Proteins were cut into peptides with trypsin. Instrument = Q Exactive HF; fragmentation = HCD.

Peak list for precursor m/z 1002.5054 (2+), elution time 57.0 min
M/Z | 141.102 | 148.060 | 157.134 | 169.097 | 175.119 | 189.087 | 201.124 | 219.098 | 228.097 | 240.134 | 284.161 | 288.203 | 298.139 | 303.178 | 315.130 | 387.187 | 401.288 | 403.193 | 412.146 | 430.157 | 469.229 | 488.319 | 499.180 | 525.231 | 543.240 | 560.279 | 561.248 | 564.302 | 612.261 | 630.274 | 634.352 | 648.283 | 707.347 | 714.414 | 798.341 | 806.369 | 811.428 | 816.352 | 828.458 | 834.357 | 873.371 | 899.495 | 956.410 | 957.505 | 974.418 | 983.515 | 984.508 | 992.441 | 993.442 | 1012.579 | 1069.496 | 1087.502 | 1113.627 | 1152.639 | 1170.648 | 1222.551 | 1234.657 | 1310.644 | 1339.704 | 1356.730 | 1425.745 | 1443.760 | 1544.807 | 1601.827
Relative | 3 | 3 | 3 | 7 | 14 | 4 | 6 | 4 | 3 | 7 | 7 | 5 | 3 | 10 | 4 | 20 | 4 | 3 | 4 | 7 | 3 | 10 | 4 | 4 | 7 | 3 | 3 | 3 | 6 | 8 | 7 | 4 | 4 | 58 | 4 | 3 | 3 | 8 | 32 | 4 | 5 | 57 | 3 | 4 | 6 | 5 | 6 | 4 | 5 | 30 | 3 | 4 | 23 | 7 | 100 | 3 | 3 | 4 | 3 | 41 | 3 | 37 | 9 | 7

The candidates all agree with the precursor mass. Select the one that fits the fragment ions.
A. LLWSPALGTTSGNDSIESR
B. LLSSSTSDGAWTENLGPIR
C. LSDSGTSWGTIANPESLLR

C fits best. b and y ions matched to peaks: 1 for A, 3 for B and 19 for C.

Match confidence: 0.99
Fragment ions: 175.119 [y1+], 189.087 [TS internal], 201.124 [b2+], 288.203 [y2+], 298.139 [b3-H2O+], 401.288 [y3+], 488.319 [y4+], 543.240 [b6-H2O+], 561.248 [b6+], 630.274 [b7-H2O+], 648.283 [b7+], 714.414 [y6+], 806.369 [a8+], 811.428 [y7-NH3+], 816.352 [b8-H2O+], 828.458 [y7+], 834.357 [b8+], 873.371 [b9-H2O+], 899.495 [y8+], 974.418 [b10-H2O+], 992.441 [b10+], 1012.579 [y9+], 1087.502 [b11-H2O+], 1113.627 [y10+], 1152.639 [y11-H2O+], 1170.648 [y11+], 1339.704 [y12-NH3+], 1356.730 [y12+], 1425.745 [y13-H2O+], 1443.760 [y13+], 1544.807 [y14+], 1601.827 [y15+]